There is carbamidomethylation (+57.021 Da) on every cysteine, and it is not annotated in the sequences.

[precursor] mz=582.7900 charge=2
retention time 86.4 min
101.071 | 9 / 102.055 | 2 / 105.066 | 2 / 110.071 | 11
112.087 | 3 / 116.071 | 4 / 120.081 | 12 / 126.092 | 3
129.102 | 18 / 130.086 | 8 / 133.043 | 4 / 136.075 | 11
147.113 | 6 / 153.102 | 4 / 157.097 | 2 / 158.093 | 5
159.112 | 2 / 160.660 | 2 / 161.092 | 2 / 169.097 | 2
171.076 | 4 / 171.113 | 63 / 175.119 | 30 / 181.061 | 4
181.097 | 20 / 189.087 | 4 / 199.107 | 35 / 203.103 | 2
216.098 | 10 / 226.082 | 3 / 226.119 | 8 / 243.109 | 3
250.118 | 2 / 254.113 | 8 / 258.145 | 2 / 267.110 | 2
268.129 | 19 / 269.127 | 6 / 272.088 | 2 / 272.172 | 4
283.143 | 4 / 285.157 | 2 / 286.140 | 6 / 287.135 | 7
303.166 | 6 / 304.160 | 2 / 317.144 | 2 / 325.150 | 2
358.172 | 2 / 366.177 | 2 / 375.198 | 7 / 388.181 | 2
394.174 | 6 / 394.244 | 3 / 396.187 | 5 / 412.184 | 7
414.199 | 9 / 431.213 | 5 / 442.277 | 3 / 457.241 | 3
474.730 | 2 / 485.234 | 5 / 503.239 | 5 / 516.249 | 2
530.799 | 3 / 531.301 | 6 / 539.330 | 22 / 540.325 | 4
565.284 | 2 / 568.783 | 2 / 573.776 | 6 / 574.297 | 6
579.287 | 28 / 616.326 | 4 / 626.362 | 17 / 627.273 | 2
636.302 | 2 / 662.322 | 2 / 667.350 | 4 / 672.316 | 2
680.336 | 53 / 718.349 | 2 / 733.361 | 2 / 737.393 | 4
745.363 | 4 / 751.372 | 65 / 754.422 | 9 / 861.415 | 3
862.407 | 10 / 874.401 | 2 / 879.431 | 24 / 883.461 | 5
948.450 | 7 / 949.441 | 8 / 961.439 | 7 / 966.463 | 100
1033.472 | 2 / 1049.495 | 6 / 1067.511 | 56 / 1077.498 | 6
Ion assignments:
- 175.12: y1 +R
- 304.16: y2 +E
- 375.20: y3 +A
- 579.29: y5 +GF
- 680.34: y6 +T
- 751.37: y7 +A
- 879.43: y8 +Q
- 966.46: y9 +S
- 1067.51: y10 +T
- 199.11: b2 +PT
- 286.14: b3 +S
- 414.20: b4 +Q
- 485.23: b5 +A
- 861.42: b9
- 158.09: y1-NH3
- 287.14: y2-NH3
- 358.17: y3-NH3
- 662.32: y6-H2O
- 733.36: y7-H2O
- 862.41: y8-NH3
- 431.21: y8-H2O 2+
- 948.45: y9-H2O
- 949.44: y9-NH3
- 474.73: y9-H2O 2+
- 1049.50: y10-H2O
- 181.10: b2-H2O
- 268.13: b3-H2O
- 396.19: b4-H2O
- 171.11: a2
- 258.15: a3
- 457.24: a5
- 573.78: precursor-H2O 2+
- 161.09: int TS-CO
- 171.08: int TS-H2O
- 189.09: int TS
- 216.10: int SQ
- 317.14: int TSQ
- 388.18: int TSQA
- 101.07: imm(Q)
- 102.06: imm(E)
- 112.09: imm(R-NH3)
- 120.08: imm(F)
Matches:
  PTSQATGFAER | 90%
Monoisotopic mass: 1163.5571 Da
Mass error: +7.2 ppm
Matched intensity: 70%
From protein: Spermatogenesis-associated protein 31H1 (SPATA31H1, Q68DN1)
Protein positions: 297-307
Organism: Homo sapiens
Order not shown by the fragments: G7-F8

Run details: Biological source: Homo sapiens. Sample conditions: material: ejaculated spermatozoa. Proteins were subjected to digestion with trypsin. The fragments were produced by HCD.